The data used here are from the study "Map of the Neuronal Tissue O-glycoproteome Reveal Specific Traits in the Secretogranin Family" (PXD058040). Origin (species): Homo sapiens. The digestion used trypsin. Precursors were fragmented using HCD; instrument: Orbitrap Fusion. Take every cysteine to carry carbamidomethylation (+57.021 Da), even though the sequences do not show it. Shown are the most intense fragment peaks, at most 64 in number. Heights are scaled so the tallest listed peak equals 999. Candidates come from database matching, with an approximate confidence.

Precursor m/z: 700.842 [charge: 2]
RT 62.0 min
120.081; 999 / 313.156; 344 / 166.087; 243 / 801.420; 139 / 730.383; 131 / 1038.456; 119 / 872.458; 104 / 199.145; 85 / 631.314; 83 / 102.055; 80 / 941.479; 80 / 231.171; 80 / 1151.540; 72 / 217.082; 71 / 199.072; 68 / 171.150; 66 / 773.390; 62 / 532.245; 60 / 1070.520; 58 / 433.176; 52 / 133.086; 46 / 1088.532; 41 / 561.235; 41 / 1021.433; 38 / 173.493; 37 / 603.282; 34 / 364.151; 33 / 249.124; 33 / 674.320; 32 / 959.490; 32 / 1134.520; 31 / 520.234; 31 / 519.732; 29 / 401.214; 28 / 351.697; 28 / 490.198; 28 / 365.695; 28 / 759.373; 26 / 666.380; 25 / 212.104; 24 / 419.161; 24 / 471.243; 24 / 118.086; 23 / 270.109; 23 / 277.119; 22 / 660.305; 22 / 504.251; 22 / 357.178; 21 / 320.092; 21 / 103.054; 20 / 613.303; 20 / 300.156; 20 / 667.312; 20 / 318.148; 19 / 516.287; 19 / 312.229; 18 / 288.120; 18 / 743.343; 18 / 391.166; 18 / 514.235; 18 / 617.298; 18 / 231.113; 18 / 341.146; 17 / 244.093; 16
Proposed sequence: VVIGM[Oxidation]DVAASEFF, probability 0.99
PTMs: oxidation on M5; Molecular formula: C64H97N13O20S; Matched intensity: 72%; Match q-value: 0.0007; Source protein: Alpha-enolase (ENO1, P06733); Residues: 240-252; Measured neutral mass: 1399.669 Da
Fragment annotation: 102.055 is immonium E | 120.081 is immonium F | 166.087 is y_1 | 171.150 is a_2 | 199.072 is int. SE-H2O | 199.145 is b_2 | 217.082 is int. SE | 249.124 is int. EF-CO | 270.109 is int. ASE-H2O | 277.119 is int. EF | 288.120 is int. ASE | 312.229 is b_3 | 313.156 is y_2 | 318.148 is int. IGM[Oxidation] | 320.092 is int. GM[Oxidation]D | 357.178 is int. DVAA | 364.151 is int. SEF | 419.161 is int. GM[Oxidation]DV | 433.176 is int. IGM[Oxidation]D | 516.287 is b_5 | 613.303 is b_6-H2O | 631.314 is b_6 | 666.380 is b_7-CH4SO | 730.383 is b_7 | 801.420 is b_8 | 872.458 is b_9 | 941.479 is b_10-H2O | 959.490 is b_10 | 1070.520 is b_11-H2O | 1088.532 is b_11